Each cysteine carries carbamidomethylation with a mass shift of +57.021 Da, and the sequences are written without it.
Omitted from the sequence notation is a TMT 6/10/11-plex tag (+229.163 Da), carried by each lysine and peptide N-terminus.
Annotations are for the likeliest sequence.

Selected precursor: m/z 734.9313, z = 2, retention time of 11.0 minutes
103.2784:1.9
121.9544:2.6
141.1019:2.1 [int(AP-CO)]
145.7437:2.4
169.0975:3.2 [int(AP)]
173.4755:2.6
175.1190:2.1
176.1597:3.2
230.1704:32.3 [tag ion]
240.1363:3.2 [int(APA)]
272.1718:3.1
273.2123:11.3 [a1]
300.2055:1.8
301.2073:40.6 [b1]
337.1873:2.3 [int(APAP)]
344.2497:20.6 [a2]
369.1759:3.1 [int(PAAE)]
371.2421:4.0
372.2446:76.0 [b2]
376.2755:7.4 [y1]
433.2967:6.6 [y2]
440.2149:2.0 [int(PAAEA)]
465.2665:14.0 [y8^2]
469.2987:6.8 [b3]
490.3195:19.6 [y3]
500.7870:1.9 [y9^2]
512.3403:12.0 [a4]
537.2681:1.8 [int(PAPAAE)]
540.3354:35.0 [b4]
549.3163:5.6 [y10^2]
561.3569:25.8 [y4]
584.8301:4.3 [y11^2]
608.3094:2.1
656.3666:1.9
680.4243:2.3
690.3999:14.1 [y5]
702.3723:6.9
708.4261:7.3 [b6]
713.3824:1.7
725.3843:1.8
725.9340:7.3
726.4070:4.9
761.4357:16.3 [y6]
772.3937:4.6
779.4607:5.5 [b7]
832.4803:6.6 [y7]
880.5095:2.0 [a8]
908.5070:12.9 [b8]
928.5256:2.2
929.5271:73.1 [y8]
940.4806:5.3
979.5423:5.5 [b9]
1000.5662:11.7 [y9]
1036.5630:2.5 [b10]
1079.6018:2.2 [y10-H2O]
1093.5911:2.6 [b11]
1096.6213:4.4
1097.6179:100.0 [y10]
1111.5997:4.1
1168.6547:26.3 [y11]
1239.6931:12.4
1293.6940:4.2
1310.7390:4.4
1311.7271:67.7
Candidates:
* AAPAPAAEAGGK (almost certain, 99%)
Molecular formula: C59[13C]8H111N15[15N]2O19
Theoretical neutral mass: 1467.8451 Da
Error: +2.0 ppm
Share of listed intensity explained: 79%
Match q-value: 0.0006
Source protein: Uncharacterized protein (CHLRE_06g273600v5, A8HVK4)
Organism: Chlamydomonas reinhardtii
Observed mass: 1467.848 Da
Termini: one end was not made by the enzyme
Order not fixed by the main ion series: none

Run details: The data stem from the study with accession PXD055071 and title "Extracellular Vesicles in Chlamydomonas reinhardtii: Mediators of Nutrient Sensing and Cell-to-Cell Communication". Taxonomy: Chlamydomonas reinhardtii. Sample conditions: material: extracellular vesicles from culture medium. The digesting enzyme was trypsin. Instrument = Orbitrap Fusion; fragmentation = HCD.